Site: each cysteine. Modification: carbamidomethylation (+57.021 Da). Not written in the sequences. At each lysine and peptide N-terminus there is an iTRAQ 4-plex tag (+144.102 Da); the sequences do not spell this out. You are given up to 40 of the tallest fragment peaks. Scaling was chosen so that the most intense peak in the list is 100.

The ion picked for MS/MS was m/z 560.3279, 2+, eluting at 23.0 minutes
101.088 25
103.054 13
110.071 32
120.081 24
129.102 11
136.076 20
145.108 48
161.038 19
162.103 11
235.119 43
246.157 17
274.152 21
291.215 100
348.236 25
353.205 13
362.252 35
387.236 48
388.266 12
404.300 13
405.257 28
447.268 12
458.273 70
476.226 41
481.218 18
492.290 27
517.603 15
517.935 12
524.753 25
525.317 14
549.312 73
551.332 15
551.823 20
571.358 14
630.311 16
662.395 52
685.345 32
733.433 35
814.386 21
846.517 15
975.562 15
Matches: {"ELALGSNK": "high, 90%"}
Mods: only the fixed ones; Elemental formula: C43[13C]6H86N12[15N]2O15; Calculated monoisotopic mass: 1118.6539 Da; Error: -11.3 ppm; Bond coverage: 7 of 7; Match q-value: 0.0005
Labelled peaks:
101.088 25 ?
103.054 13 ?
110.071 32 ?
120.081 24 ?
129.102 11 ?
136.076 20 ?
145.108 48 whole tag
161.038 19 ?
162.103 11 ?
235.119 43 ?
246.157 17 a1
274.152 21 b1
291.215 100 y1
348.236 25 ?
353.205 13 ?
362.252 35 ?
387.236 48 b2
388.266 12 ?
404.300 13 ?
405.257 28 y2
447.268 12 ?
458.273 70 b3
476.226 41 ?
481.218 18 ?
492.290 27 y3
517.603 15 ?
517.935 12 ?
524.753 25 ?
525.317 14 ?
549.312 73 y4
551.332 15 parent-H2O²⁺
551.823 20 parent-NH3²⁺
571.358 14 b4
630.311 16 ?
662.395 52 y5
685.345 32 ?
733.433 35 y6
814.386 21 ?
846.517 15 y7
975.562 15 ?

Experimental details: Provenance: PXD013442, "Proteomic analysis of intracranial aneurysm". Biological source: Homo sapiens. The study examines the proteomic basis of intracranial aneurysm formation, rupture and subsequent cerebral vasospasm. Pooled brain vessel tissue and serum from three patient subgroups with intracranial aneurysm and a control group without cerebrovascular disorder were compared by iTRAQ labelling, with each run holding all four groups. The protease here was trypsin. Recorded with HCD fragmentation (instrument: LTQ Orbitrap).